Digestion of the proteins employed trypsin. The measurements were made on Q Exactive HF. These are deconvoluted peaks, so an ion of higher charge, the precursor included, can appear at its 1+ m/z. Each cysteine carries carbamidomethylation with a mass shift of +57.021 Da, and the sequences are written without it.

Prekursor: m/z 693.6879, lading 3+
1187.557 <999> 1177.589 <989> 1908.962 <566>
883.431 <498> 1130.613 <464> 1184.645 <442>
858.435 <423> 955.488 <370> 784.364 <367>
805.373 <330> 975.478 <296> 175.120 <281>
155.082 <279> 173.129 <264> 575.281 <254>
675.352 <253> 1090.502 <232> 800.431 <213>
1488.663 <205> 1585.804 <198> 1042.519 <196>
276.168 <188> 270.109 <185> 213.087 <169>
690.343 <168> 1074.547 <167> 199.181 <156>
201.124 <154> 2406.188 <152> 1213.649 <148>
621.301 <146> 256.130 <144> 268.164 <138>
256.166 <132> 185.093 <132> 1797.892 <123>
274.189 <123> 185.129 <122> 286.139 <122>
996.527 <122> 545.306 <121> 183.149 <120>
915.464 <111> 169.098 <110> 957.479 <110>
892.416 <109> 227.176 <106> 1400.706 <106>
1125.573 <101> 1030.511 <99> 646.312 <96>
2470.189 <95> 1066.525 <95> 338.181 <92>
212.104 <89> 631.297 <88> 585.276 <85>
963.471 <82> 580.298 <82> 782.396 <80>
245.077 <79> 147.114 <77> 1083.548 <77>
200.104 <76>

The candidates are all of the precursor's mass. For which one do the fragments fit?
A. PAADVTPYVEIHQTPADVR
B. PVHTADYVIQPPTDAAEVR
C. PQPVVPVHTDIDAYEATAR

Candidate B. Matched fragment ions of the b and y series: 3 for A, 10 for B and 1 for C.

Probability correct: 99%
Fragment annotation:
175.120	y1+
274.189	y2+
545.306	y5+
858.435	y8+
955.488	y9+
1083.548	y10+
621.301	b6+
784.364	b7+
883.431	b8+
996.527	b9+
1066.525	y10-NH3+